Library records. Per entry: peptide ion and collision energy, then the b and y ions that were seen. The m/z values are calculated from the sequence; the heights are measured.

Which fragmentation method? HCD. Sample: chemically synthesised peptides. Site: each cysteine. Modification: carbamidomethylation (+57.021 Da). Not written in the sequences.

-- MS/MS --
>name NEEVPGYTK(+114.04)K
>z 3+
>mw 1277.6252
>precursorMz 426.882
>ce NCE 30
# peak_mz	int	ion
147.1128	15	y1
244.0928	32	b2
245.6528	4	y3++
373.1354	39	b3
389.2507	25	y2
404.2216	100	y6++
453.7558	5	y7++
472.2038	21	b4
490.2984	44	y3
653.3617	23	y4
710.3832	34	y5
807.4359	30	y6

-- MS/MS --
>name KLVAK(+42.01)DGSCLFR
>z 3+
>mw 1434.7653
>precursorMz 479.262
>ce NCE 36
# peak_mz	int	ion
175.1190	59	y1
218.1394	1	y3++
242.1863	14	b2
291.7023	3	b5++
298.1547	9	y4++
322.1874	82	y2
341.2547	30	b3
341.6707	1	y5++
349.2158	2	b6++
412.2918	35	b4
421.2425	1	b8++
435.2714	96	y3
582.3973	18	b5
595.3021	100	y4
682.3341	36	y5
697.4243	8	b6
739.3556	58	y6
754.4457	7	b7
841.4778	6	b8
854.3825	47	y7
1024.4880	1	y8
1095.5251	4	y9

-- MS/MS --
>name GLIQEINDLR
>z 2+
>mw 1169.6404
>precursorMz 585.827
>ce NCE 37
# peak_mz	int	ion
171.1128	16	b2
175.1190	19	y1
284.1969	6	b3
288.2030	100	y2
315.6821	2	y5++
403.2299	7	y3
517.2729	24	y4
630.3569	40	y5
759.3995	59	y6
887.4581	66	y7
1000.5422	17	y8

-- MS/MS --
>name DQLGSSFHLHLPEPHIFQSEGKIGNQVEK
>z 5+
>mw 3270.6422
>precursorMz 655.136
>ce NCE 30
# peak_mz	int	ion
147.1128	9	y1
244.0928	100	b2
276.1554	7	y2
357.1768	7	b3
375.2238	2	y3
394.2191	2	y7++
458.2665	2	y8++
486.7773	14	y9++
571.9688	12	y15+++
594.8146	2	y11++
604.3197	63	y16+++
658.8439	6	y12++
674.3468	35	y6
679.6848	25	y18+++
717.3795	6	y19+++
732.3781	23	y13++
763.0659	6	y20+++
787.4308	30	y7
788.9201	22	y14++
846.4468	3	y22+++
857.4496	10	y15++
905.9760	36	y16++
924.4803	7	y24+++
953.4910	4	y25+++
972.4982	18	y26+++
1019.0236	29	y18++
1122.5327	2	b10
1188.6219	5	y11

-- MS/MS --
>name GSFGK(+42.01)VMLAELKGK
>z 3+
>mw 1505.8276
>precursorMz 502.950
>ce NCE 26
# peak_mz	int	ion
145.0608	14	b2
204.1343	7	y2
223.1603	1	y4++
292.1292	2	b3
323.2001	9	y6++
332.2292	6	y3
349.1506	2	b4
379.7422	8	y7++
445.2624	6	y8++
445.3133	10	y4
494.7966	17	y9++
519.2562	3	b5
574.3559	18	y5
579.8494	22	y10++
608.3601	100	y11++
618.3246	7	b6
645.3930	42	y6
681.8943	80	y12++
749.3651	5	b7
758.4771	25	y7
862.4492	1	b8
889.5176	25	y8
988.5859	18	y9

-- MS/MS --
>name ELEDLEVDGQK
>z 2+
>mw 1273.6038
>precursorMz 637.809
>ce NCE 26
# peak_mz	int	ion
147.1128	9	y1
243.1339	35	b2
275.1714	2	y2
332.1928	26	y3
372.1765	6	b3
394.7111	3	y7++
447.2198	46	y4
487.2035	11	b4
516.7458	4	y9++
546.2882	63	y5
573.2878	4	y10++
600.2875	5	b5
675.3308	100	y6
729.3301	4	b6
788.4149	41	y7
903.4418	68	y8
1032.4844	68	y9
1145.5685	1	y10

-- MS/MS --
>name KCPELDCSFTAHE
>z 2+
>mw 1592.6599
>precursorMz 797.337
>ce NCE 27
# peak_mz	int	ion
285.1194	63	y2
289.1329	100	b2
356.1565	16	y3
457.2041	11	y4
515.2283	4	b4
604.2725	6	y5
619.7626	3	b10++
628.3123	5	b5
653.2744	42	y11++
691.3046	8	y6
723.8107	26	b12++
733.2897	65	y12++
743.3392	9	b6
851.3352	23	y7
903.3699	1	b7
966.3622	21	y8
990.4019	2	b8
1079.4463	17	y9
1137.4703	4	b9
1208.4888	5	y10
1238.5181	4	b10
1305.5416	92	y11
1309.5552	16	b11
1465.5723	5	y12

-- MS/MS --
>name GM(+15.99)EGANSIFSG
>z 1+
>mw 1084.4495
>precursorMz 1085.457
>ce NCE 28
# peak_mz	int	ion
205.0641	31	b2
310.1397	20	y3
334.1067	58	b3
391.1282	24	b4
423.2238	12	y4
462.1653	71	b5
576.2083	92	b6
624.2988	19	y6
663.2403	83	b7
776.3243	100	b8
881.4000	15	y9
923.3928	42	b9
1010.4247	27	b10

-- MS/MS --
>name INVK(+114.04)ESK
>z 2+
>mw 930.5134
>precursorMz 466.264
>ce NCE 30
# peak_mz	int	ion
147.1128	13	y1
228.1343	51	b2
234.1448	19	y2
327.2027	4	b3
352.7005	5	y5++
363.1874	11	y3
409.7220	6	y6++
605.3253	53	y4
698.3832	1	b5
704.3937	75	y5
785.4152	2	b6
818.4366	100	y6

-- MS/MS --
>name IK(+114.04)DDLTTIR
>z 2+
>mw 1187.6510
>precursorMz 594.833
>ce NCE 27
# peak_mz	int	ion
175.1190	8	y1
288.2030	2	y2
356.2292	12	b2
389.2507	6	y3
471.2562	6	b3
490.2984	10	y4
538.2908	59	y8++
586.2831	7	b4
603.3824	13	y5
699.3672	3	b5
718.4094	15	y6
800.4149	3	b6
833.4363	100	y7
901.4625	2	b7
1014.5466	2	b8
1075.5742	16	y8

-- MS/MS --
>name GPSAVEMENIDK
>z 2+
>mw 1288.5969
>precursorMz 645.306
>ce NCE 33
# peak_mz	int	ion
147.1128	23	y1
155.0815	53	b2
242.1135	53	b3
262.1397	36	y2
313.1506	36	b4
375.2238	15	y3
412.2191	12	b5
489.2667	31	y4
541.2617	5	b6
616.7950	10	y11++
618.3093	24	y5
672.3021	2	b7
749.3498	50	y6
878.3924	100	y7
915.3876	1	b9
977.4608	71	y8
1028.4717	2	b10
1048.4979	33	y9
1135.5299	45	y10